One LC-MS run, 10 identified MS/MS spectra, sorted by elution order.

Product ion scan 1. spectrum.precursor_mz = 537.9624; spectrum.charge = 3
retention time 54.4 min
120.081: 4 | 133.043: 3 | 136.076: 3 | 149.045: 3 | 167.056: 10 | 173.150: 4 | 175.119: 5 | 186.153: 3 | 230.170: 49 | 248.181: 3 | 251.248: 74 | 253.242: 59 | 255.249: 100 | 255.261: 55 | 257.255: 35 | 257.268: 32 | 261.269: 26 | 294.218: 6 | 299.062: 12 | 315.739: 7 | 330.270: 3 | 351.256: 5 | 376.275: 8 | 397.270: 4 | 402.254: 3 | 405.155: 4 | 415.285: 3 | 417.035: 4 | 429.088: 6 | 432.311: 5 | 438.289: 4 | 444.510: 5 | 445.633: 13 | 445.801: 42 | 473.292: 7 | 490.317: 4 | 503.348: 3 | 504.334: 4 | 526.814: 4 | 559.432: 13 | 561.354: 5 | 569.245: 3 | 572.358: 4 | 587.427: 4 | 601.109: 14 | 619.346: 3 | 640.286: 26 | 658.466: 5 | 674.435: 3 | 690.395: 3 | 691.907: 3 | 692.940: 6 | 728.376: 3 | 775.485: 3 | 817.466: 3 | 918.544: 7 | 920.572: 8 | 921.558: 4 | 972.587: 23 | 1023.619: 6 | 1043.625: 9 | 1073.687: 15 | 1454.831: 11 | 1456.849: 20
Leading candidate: (tmt)-K(tmt)AAQDAFC(cam)SR (confidence 90%)
Mods: a TMT 6/10/11-plex tag on the N-terminus, a TMT 6/10/11-plex tag on K1 and carbamidomethylation on C8; Calculated monoisotopic mass: 1610.8605 Da; Error: +3.0 ppm; Bonds covered: 5 of 9; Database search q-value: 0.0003; Neutral mass: 1610.865 Da; Order not fixed by the main ion series: A3-D5, F7-S9
Ions assigned: 120.081 [immonium F] | 133.043 [immonium C(cam)] | 175.119 [y1] | 230.170 [whole tag] | 294.218 [b1++] | 405.155 [y3-NH3] | 559.432 [a1] | 569.245 [y4] | 587.427 [b1] | 640.286 [y5] | 658.466 [b2] | 972.587 [b5] | 1043.625 [b6]

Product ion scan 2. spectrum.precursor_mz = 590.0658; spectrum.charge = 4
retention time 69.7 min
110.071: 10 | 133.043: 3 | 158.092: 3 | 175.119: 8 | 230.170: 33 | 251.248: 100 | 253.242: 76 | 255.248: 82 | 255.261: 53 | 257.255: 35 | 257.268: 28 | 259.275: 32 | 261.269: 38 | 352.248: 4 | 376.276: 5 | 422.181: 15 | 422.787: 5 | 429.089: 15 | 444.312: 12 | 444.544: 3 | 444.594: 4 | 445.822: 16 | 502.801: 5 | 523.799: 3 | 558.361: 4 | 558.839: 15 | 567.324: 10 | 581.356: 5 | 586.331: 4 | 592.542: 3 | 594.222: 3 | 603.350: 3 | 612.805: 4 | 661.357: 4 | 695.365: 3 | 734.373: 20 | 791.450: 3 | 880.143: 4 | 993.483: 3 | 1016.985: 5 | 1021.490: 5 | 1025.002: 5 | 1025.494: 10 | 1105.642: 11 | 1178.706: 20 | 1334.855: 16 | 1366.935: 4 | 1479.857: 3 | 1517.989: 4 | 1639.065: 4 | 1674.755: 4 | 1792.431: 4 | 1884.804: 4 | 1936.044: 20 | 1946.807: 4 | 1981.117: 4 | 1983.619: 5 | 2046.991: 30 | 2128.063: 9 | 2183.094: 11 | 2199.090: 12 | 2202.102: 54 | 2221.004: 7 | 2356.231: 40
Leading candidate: (tmt)-GSK(tmt)LC(cam)EIC(cam)K(tmt)GDC(cam)SR (confidence 90%)
Mods: a TMT 6/10/11-plex tag on the N-terminus, a TMT 6/10/11-plex tag on K3, carbamidomethylation on C5, carbamidomethylation on C8, a TMT 6/10/11-plex tag on K9 and carbamidomethylation on C12; Calculated monoisotopic mass: 2356.2270 Da; Error: +3.0 ppm; Bonds covered: 6 of 13; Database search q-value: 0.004; Neutral mass: 2356.234 Da; Order not fixed by the main ion series: G1-L4, I7-K9, G10-D11, C12-S13
Ions assigned: 133.043 [immonium C(cam)] | 158.092 [y1-NH3] | 175.119 [y1] | 230.170 [whole tag] | 422.181 [y3] | 422.787 [b4++] | 502.801 [b5++] | 567.324 [b6++] | 594.222 [y5] | 612.805 [y8++] | 695.365 [b8-NH3++] | 1936.044 [b11]

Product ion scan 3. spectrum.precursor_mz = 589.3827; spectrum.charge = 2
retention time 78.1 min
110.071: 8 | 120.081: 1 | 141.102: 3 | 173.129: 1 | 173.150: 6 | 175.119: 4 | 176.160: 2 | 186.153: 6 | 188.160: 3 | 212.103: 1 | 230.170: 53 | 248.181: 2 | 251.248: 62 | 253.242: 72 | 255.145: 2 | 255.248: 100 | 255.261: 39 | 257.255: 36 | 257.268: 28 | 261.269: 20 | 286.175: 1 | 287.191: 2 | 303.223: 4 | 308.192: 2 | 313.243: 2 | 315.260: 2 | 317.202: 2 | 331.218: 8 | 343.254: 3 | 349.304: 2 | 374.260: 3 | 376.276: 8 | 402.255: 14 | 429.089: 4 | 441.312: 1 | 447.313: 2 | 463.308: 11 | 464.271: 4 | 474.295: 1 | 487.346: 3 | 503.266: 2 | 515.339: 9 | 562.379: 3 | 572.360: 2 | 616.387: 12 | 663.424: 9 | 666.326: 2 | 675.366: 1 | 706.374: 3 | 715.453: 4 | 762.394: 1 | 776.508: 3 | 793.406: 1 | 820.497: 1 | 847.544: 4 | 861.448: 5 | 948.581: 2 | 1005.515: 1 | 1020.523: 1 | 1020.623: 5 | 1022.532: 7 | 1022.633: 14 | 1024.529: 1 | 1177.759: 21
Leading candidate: (tmt)-TAITVSK(tmt) (confidence 90%)
Mods: a TMT 6/10/11-plex tag on the N-terminus and a TMT 6/10/11-plex tag on K7; Calculated monoisotopic mass: 1176.7484 Da; Error: +2.1 ppm; Bonds covered: 6 of 6; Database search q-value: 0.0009; Neutral mass: 1176.751 Da; Order not fixed by the main ion series: none
Ions assigned: 230.170 [whole tag] | 303.223 [a1] | 331.218 [b1] | 374.260 [a2] | 376.276 [y1] | 402.255 [b2] | 463.308 [y2] | 487.346 [a3] | 515.339 [b3] | 562.379 [y3] | 616.387 [b4] | 663.424 [y4] | 715.453 [b5] | 776.508 [y5] | 847.544 [y6] | 1177.759 [prec]

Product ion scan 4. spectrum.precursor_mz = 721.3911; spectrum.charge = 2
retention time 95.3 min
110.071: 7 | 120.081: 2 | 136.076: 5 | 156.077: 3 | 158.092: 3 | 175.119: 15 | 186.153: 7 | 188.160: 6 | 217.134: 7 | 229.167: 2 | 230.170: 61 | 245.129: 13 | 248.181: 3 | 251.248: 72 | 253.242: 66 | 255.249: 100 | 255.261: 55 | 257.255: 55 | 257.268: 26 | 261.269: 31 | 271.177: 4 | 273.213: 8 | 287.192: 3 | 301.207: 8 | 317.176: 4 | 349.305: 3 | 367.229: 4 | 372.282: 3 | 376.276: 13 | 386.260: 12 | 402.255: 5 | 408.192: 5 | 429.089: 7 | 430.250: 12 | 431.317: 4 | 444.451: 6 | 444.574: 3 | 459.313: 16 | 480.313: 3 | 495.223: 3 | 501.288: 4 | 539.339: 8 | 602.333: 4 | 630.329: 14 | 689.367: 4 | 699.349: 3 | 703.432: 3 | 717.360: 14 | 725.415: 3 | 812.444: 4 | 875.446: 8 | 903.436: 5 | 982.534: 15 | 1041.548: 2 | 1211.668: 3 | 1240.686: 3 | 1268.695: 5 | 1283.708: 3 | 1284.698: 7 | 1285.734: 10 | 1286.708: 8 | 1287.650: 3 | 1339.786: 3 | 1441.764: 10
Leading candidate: (tmt)-AEAESWYK(tmt) (confidence 90%)
Mods: a TMT 6/10/11-plex tag on the N-terminus and a TMT 6/10/11-plex tag on K8; Calculated monoisotopic mass: 1440.7655 Da; Error: +1.5 ppm; Bonds covered: 7 of 7; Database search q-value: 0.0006; Neutral mass: 1440.768 Da; Order not fixed by the main ion series: none
Ions assigned: 136.076 [immonium Y] | 230.170 [whole tag] | 273.213 [a1] | 301.207 [b1] | 376.276 [y1] | 402.255 [a2] | 430.250 [b2] | 501.288 [b3] | 539.339 [y2] | 602.333 [a4] | 630.329 [b4] | 689.367 [a5] | 699.349 [b5-H2O] | 717.360 [b5] | 725.415 [y3] | 812.444 [y4] | 875.446 [a6] | 903.436 [b6] | 1441.764 [prec]

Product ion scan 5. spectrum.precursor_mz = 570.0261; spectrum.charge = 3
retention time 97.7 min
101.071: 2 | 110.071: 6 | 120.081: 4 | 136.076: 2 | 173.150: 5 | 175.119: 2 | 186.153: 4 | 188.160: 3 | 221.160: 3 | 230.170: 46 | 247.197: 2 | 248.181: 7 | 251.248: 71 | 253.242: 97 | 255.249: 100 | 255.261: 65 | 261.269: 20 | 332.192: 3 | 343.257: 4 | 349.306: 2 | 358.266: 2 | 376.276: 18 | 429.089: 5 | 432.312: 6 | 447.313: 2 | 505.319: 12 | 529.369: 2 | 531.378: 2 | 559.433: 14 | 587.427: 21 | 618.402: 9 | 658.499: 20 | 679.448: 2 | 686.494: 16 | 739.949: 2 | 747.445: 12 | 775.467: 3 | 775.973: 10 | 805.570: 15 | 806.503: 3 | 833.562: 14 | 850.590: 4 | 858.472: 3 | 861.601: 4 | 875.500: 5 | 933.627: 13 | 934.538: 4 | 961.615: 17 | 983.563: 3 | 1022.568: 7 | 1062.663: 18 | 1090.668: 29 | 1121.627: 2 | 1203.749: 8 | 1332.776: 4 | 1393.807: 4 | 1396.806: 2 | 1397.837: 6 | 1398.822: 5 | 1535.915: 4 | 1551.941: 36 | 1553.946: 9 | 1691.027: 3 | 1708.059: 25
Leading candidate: (tmt)-K(tmt)VFQELEK(tmt) (confidence 99%)
Mods: a TMT 6/10/11-plex tag on the N-terminus, a TMT 6/10/11-plex tag on K1 and a TMT 6/10/11-plex tag on K8; Calculated monoisotopic mass: 1707.0539 Da; Error: +1.5 ppm; Bonds covered: 7 of 7; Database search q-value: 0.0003; Neutral mass: 1707.056 Da; Order not fixed by the main ion series: none
Ions assigned: 101.071 [immonium Q] | 120.081 [immonium F] | 230.170 [whole tag] | 358.266 [y1-H2O] | 376.276 [y1] | 505.319 [y2] | 559.433 [a1] | 587.427 [b1] | 618.402 [y3] | 658.499 [a2] | 686.494 [b2] | 747.445 [y4] | 805.570 [a3] | 833.562 [b3] | 858.472 [y5-NH3] | 875.500 [y5] | 933.627 [a4] | 961.615 [b4] | 1022.568 [y6] | 1062.663 [a5] | 1090.668 [b5] | 1121.627 [y7] | 1203.749 [b6] | 1332.776 [b7] | 1708.059 [prec]

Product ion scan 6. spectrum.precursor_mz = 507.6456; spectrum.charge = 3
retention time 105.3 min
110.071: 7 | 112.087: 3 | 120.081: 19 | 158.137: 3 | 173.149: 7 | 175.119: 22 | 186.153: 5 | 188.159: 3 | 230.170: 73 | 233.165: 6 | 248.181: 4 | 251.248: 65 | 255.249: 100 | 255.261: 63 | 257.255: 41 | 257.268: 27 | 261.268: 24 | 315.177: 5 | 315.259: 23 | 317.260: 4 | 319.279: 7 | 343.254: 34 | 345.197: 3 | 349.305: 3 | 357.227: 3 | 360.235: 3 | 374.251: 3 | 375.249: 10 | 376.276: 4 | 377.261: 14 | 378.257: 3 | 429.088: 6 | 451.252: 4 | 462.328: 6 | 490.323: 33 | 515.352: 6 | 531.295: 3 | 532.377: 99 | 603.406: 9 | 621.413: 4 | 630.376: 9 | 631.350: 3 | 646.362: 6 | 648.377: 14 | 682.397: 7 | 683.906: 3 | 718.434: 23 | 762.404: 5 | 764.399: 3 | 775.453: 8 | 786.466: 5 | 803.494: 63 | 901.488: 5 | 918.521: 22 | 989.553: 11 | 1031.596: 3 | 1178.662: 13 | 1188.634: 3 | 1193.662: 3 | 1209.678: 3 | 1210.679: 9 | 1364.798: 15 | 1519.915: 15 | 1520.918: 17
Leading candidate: (tmt)-IFLDGVDK(tmt)R (confidence 99%)
Mods: a TMT 6/10/11-plex tag on the N-terminus and a TMT 6/10/11-plex tag on K8; Calculated monoisotopic mass: 1519.9128 Da; Error: +1.4 ppm; Bonds covered: 7 of 8; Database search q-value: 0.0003; Neutral mass: 1519.915 Da; Order not fixed by the main ion series: V6-D7
Ions assigned: 112.087 [immonium R-NH3] | 120.081 [immonium F] | 175.119 [y1] | 230.170 [whole tag] | 315.259 [a1] | 343.254 [b1] | 451.252 [y6-NH3++] | 462.328 [a2] | 490.323 [b2] | 515.352 [y2-NH3] | 532.377 [y2] | 603.406 [b3] | 630.376 [y3-NH3] | 718.434 [b4] | 775.453 [b5] | 786.466 [y5-NH3] | 803.494 [y5] | 901.488 [y6-NH3] | 918.521 [y6] | 989.553 [b7] | 1031.596 [y7] | 1520.918 [prec]

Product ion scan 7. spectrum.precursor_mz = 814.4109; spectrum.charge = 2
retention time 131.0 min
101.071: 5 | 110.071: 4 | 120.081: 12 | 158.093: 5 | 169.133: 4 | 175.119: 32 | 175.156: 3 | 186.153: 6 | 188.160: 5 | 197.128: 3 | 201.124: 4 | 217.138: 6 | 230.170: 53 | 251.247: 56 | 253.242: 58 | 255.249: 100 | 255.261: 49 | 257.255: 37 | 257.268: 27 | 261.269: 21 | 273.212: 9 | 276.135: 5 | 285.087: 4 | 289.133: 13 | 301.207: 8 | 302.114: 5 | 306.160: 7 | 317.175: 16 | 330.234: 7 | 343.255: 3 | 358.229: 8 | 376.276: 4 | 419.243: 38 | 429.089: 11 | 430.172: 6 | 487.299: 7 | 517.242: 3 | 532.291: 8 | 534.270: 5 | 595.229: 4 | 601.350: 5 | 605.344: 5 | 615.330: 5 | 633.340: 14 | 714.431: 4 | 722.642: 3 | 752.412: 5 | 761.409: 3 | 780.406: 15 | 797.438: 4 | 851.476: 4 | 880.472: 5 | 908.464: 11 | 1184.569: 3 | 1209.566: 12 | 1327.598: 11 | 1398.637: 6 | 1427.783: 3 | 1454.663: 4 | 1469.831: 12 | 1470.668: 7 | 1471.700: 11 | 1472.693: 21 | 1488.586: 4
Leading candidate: (tmt)-AGSSTFQWDIMR (confidence 99%)
Mods: a TMT 6/10/11-plex tag on the N-terminus; Calculated monoisotopic mass: 1626.8027 Da; Error: +2.8 ppm; Bonds covered: 10 of 11; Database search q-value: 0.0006; Neutral mass: 1626.807 Da; Order not fixed by the main ion series: none
Ions assigned: 101.071 [immonium Q] | 120.081 [immonium F] | 158.093 [y1-NH3] | 175.119 [y1] | 230.170 [whole tag] | 273.212 [a1] | 289.133 [y2-NH3] | 301.207 [b1] | 306.160 [y2] | 330.234 [a2] | 358.229 [b2] | 419.243 [y3] | 430.172 [internal-QWD] | 517.242 [y4-NH3] | 532.291 [b4] | 534.270 [y4] | 605.344 [a5] | 615.330 [b5-H2O] | 633.340 [b5] | 752.412 [a6] | 780.406 [b6] | 880.472 [a7] | 908.464 [b7] | 1209.566 [b9] | 1327.598 [y11]

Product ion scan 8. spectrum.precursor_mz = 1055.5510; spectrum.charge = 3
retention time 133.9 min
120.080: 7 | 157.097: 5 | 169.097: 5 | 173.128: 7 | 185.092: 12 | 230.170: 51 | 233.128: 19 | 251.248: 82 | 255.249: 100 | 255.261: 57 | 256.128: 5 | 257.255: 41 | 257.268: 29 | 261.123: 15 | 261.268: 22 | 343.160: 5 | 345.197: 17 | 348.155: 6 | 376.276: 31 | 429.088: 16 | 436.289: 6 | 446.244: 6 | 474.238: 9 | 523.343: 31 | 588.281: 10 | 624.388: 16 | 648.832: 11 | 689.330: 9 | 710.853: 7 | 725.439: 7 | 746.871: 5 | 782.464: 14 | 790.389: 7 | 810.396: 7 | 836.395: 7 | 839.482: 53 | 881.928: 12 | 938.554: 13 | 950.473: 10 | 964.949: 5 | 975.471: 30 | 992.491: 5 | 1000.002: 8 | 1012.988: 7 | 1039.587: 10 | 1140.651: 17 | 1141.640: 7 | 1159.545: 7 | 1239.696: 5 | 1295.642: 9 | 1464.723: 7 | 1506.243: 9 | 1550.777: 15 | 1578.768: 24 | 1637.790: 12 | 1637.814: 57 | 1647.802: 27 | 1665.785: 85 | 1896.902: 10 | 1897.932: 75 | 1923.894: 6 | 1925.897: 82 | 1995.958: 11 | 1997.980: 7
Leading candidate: (tmt)-DENTFRPSFPASSPYVTTVGGTTFK(tmt) (confidence 99%)
Mods: a TMT 6/10/11-plex tag on the N-terminus and a TMT 6/10/11-plex tag on K25; Calculated monoisotopic mass: 3163.6232 Da; Error: +2.5 ppm; Bonds covered: 20 of 24; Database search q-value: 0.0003; Neutral mass: 3163.631 Da; Order not fixed by the main ion series: P7-P10, A11-S12
Ions assigned: 120.080 [immonium F] | 157.097 [internal-VG] | 169.097 [internal-PA] | 185.092 [internal-PS] | 230.170 [whole tag] | 233.128 [internal-PY-CO] | 256.128 [internal-PAS] | 261.123 [internal-PY] | 343.160 [internal-PASS] | 345.197 [b1] | 348.155 [internal-SPY] | 376.276 [y1] | 446.244 [a2] | 474.238 [b2] | 523.343 [y2] | 588.281 [b3] | 624.388 [y3] | 689.330 [b4] | 710.853 [b10++] | 725.439 [y4] | 782.464 [y5] | 836.395 [b5] | 839.482 [y6] | 881.928 [b14++] | 938.554 [y7] | 975.471 [b6-NH3] | 992.491 [b6] | 1012.988 [b16++] | 1039.587 [y8] | 1140.651 [y9] | 1159.545 [b8-NH3] | 1239.696 [y10] | 1550.777 [a12] | 1578.768 [b12] | 1637.814 [a13] | 1647.802 [b13-H2O] | 1665.785 [b13] | 1897.932 [a15] | 1925.897 [b15]

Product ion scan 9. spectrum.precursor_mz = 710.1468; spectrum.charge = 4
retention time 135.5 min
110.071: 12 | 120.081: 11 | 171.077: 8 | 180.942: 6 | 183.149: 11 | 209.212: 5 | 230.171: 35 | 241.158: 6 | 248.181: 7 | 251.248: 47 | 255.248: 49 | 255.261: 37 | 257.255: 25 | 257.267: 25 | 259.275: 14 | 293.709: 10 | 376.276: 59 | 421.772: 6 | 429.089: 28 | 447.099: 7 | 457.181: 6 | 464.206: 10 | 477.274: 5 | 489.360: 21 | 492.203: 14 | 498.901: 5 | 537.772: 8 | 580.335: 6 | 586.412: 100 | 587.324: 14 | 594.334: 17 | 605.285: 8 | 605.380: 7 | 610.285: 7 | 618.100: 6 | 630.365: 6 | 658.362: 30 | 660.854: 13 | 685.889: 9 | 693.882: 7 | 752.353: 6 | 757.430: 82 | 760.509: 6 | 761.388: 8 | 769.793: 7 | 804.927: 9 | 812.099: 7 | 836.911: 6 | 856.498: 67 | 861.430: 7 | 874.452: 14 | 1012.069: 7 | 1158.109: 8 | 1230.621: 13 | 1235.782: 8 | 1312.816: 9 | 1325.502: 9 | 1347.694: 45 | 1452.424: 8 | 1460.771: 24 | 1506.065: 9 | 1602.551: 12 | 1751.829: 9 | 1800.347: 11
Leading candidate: (tmt)-EVEAVVPPHC(cam)IFASNTSALPIK(tmt) (confidence 90%)
Mods: a TMT 6/10/11-plex tag on the N-terminus, carbamidomethylation on C10 and a TMT 6/10/11-plex tag on K22; Calculated monoisotopic mass: 2836.5563 Da; Error: +0.6 ppm; Bonds covered: 10 of 21; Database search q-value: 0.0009; Neutral mass: 2836.558 Da; Order not fixed by the main ion series: E1-E3, P7-H9, F12-L19
Ions assigned: 110.071 [immonium H] | 120.081 [immonium F] | 230.171 [whole tag] | 293.709 [y3++] | 376.276 [y1] | 489.360 [y2] | 492.203 [internal-PPHC(cam)] | 586.412 [y3] | 587.324 [b3] | 594.334 [b9++] | 605.285 [internal-PPHC(cam)I] | 630.365 [a4] | 658.362 [b4] | 752.353 [internal-PPHC(cam)IF] | 757.430 [b5] | 856.498 [b6] | 874.452 [b14-H2O++] | 1347.694 [b10] | 1460.771 [b11]

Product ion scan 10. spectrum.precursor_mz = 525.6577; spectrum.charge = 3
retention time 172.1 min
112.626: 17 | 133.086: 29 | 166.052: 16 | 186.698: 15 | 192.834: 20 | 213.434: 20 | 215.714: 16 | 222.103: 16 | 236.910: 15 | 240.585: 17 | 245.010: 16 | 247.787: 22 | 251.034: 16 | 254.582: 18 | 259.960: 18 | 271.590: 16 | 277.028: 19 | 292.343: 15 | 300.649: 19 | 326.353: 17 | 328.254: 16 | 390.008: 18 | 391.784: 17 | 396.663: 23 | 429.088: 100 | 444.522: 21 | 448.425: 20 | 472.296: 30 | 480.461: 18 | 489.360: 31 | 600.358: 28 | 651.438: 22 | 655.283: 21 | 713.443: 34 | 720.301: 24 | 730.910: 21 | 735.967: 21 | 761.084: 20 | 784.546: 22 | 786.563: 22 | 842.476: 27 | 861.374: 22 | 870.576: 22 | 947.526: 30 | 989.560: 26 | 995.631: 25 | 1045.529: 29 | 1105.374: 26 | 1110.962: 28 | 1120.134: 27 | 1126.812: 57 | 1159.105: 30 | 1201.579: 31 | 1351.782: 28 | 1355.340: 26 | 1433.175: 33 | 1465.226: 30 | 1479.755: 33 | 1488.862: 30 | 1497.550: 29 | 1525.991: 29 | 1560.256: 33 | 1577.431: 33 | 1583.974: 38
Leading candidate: (tmt)-IEQLEMLLK(tmt) (confidence 90%)
Mods: a TMT 6/10/11-plex tag on the N-terminus and a TMT 6/10/11-plex tag on K9; Calculated monoisotopic mass: 1573.9519 Da; Error: -0.4 ppm; Bonds covered: 5 of 8; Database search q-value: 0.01; Neutral mass: 1573.951 Da; Order not fixed by the main ion series: I1-E2, M6-L7, L8-K9
Ions assigned: 472.296 [b2] | 489.360 [y2] | 600.358 [b3] | 713.443 [b4] | 842.476 [b5]

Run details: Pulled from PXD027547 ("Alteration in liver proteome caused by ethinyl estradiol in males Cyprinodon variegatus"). organism=Cyprinodon variegatus. Liver proteins extracted in urea/thiourea/CHAPS by sonication, acetone precipitated, trypsin digested, TMT10-plex labelled, pooled, high-pH reversed-phase fractionated into 8 fractions; nanoLC (EASY-nLC) ESI-MS/MS on LTQ Orbitrap Elite. Experimental condition: run type: fraction series; material: liver; sex: male; TMT mix: 5 ethinyl estradiol 100 ng/L pools and 5 solvent control (DMSO) pools; time: 7 days exposure. Digestion enzyme: trypsin. Acquisition was done on LTQ Orbitrap Elite.